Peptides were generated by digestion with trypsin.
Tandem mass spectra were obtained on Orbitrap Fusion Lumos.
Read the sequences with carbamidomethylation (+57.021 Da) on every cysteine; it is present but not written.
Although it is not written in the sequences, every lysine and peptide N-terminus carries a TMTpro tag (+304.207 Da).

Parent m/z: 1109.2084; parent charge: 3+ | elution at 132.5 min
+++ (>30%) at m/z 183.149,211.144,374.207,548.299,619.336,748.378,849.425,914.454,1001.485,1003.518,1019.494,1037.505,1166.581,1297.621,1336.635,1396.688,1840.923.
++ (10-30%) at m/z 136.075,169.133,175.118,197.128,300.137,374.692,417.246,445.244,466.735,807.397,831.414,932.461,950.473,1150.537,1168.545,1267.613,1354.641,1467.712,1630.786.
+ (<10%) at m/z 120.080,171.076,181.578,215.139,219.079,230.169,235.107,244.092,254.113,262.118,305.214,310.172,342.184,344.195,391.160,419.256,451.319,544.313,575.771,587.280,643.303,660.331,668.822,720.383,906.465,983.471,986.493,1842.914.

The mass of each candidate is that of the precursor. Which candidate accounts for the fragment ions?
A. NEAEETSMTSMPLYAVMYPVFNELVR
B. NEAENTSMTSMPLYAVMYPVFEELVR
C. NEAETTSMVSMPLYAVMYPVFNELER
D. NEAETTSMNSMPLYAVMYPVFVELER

Final answer: C, NEAETTSMVSMPLYAVMYPVFNELER.

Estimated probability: 0.99
Ions assigned: 1019.49 [b7-H2O], 1003.52 [y8], 748.38 [b4], 1166.58 [y9], 1297.62 [y10], 849.43 [b5], 619.34 [b3], 1396.69 [y11], 374.21 [int. PLY], 1037.51 [b7], 1840.92 [y15], 183.15 [int. PL-CO], 211.14 [int. PL], 1336.64 [b10-H2O], 548.30 [b2], 1168.55 [b8], 1267.61 [b9], 175.12 [y1], 445.24 [int. PLYA], 831.41 [b5-H2O], 1150.54 [b8-H2O], 950.47 [b6], 1354.64 [b10], 417.25 [y3], 169.13 [int. PV-CO], 136.08 [imm Y], 807.40 [y6], 1630.79 [y13], 932.46 [b6-H2O], 197.13 [int. PV], 419.26 [b1], 344.20 [int. PVF], 587.28 [int. PVFNE], 544.31 [int. PLYAV], 342.18 [int. MPL], 219.08 [int. SM], 391.16 [int. FNE], 660.33 [y5], 906.47 [y7], 986.49 [y16^2+], 305.21 [whole tag], 643.30 [y5-NH3], 720.38 [a4], 120.08 [imm F], 235.11 [int. YA], 244.09 [int. NE], 262.12 [int. FN]